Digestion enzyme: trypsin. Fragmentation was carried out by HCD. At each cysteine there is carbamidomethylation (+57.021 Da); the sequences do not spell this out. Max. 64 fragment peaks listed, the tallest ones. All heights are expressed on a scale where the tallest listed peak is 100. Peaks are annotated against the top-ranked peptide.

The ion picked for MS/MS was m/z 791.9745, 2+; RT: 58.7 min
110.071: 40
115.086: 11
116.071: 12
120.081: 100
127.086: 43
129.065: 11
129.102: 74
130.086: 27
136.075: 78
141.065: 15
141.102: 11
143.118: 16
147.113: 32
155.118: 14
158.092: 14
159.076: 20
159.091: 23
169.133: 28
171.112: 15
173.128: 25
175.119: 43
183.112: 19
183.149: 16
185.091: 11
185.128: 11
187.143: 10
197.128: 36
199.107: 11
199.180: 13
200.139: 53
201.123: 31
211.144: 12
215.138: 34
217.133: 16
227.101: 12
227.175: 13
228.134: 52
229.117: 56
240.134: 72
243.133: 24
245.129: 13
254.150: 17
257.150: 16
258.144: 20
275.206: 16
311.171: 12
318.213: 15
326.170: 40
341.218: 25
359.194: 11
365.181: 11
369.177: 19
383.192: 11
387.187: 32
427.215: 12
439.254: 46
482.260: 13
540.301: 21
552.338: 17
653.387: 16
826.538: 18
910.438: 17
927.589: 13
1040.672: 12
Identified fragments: -
Best match: not identified